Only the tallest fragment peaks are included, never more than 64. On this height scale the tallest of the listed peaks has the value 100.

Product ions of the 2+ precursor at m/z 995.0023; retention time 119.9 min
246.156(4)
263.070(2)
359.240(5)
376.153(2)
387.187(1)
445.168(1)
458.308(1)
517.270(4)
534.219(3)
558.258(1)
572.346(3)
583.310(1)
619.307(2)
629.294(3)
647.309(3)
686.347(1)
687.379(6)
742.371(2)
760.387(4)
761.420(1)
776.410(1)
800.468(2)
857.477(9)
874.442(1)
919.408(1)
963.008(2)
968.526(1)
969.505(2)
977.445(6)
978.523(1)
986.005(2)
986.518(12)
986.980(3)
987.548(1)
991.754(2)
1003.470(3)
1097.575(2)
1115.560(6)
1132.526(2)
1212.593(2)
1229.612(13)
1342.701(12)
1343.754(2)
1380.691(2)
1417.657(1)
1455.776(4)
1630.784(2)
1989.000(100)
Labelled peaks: 246.156 y2; 263.070 int. DM(+15.99); 359.240 y3; 376.153 int. LDM(+15.99); 387.187 b4; 458.308 y4; 534.219 b5; 572.346 y5; 583.310 b6-CH4SO; 619.307 a6; 629.294 b6-H2O; 647.309 b6; 687.379 y6; 742.371 b7-H2O; 760.387 b7; 800.468 y7; 857.477 y8; 874.442 b8; 968.526 y9-H2O; 969.505 y9-NH3; 986.005 prec-H2O(2+); 986.518 y9; 1003.470 b9; 1097.575 y10-H2O; 1115.560 y10; 1132.526 b10; 1212.593 y11-NH3; 1229.612 y11; 1342.701 y12; 1417.657 b13; 1455.776 y13; 1630.784 b15; 1989.000 prec
Ranked matches:
- ASLDM(+15.99)ILNEEGLDNVIAR [0.99]
Elemental formula: C83H141N23O31S
Calculated mass: 1987.9885 Da
Error: +0.8 ppm
Matched intensity: 89%
Backbone bonds with an ion: 13 of 17
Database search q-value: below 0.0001
Order not fixed by the main ion series: A1-D4, A17-R18

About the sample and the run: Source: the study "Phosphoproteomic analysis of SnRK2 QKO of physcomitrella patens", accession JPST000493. The sample was digested using trypsin. These spectra were measured on TripleTOF 5600.